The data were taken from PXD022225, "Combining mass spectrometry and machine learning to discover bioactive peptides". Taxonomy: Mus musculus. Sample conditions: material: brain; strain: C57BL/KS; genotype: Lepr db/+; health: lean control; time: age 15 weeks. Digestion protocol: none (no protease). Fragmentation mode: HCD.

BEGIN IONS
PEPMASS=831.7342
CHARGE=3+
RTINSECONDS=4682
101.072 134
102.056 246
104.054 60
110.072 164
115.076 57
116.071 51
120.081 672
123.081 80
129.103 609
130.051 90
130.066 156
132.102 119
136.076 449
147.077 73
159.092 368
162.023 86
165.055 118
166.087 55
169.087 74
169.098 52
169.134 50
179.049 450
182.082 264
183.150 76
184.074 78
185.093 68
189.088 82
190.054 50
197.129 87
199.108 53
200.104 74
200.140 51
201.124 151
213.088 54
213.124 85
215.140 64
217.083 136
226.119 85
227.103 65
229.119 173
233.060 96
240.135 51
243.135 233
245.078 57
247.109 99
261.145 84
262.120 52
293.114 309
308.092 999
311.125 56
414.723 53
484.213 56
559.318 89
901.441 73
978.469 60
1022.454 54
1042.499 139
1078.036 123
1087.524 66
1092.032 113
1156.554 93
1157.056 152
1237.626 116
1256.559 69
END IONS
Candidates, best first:
1) SEYDRGVNTFSPEGRLFQVEY: high, 90%
Modifications: none; Molecular formula: C111H161N29O37; Calculated monoisotopic mass: 2492.1608 Da; Precursor mass error: +8.0 ppm; Share of listed intensity explained: 34%; Backbone bonds with an ion: 7 of 20; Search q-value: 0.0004; Protein match: Proteasome subunit alpha type-5 (Psma5, Q9Z2U1); Residues: 6-26; Measured neutral mass: 2492.181 Da; Residues whose order the peaks leave open: S1-E2, Y3-T9, F10-S11, P12-F17
Ions assigned: 182.082 y1 | 311.125 y2 | 1237.626 y10 | 217.083 b2 | 1022.454 b9 | 1256.559 b11 | 978.469 b17^2 | 1042.499 b18^2 | 1092.032 b19^2 | 1156.554 b20^2 | 293.114 y2-H2O | 189.088 a2 | 101.072 Imm-Q | 102.056 Imm-E | 120.081 Imm-F | 136.076 Imm-Y | 1157.056 b20^2 13C